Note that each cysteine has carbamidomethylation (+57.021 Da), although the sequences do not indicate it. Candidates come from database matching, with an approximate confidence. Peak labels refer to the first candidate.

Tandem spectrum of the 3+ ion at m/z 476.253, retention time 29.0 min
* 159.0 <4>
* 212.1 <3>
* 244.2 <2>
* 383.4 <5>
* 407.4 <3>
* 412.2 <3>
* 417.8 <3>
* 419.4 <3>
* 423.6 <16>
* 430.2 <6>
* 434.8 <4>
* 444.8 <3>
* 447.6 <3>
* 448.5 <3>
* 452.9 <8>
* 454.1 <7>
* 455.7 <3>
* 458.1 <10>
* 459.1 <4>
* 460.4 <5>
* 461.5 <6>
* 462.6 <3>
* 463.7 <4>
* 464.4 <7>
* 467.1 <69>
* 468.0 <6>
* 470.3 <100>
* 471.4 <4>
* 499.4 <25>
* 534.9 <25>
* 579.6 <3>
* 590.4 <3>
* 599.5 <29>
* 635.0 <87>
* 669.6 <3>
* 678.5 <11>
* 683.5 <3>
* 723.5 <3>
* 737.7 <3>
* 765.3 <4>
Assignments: y4 at 458.1 | y9²⁺ at 499.4 | y10²⁺ +A at 534.9 | y11²⁺ +E at 599.5 | y12²⁺ +A at 635.0 | y12³⁺ at 423.6 | y13²⁺ +S at 678.5 | y13³⁺ at 452.9 | b2 +AS at 159.0 | b5 +AEA at 430.2 | b3-H2O at 212.1 | parent-H2O³⁺ at 470.3 | y4+i at 459.1
Putative peptide: ASAEAGHPTFALVR
Reliability: very high, 98%
PTMs: none
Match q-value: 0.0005
Precursor neutral mass: 1425.737 Da

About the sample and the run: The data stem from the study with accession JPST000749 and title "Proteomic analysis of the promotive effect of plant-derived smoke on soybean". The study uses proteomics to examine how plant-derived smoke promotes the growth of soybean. Experimental condition: organism: Glycine max (soybean). Proteins were cut into peptides with trypsin. Note that the instrument was LTQ Orbitrap. Fragment tolerance: 0.5 m/z.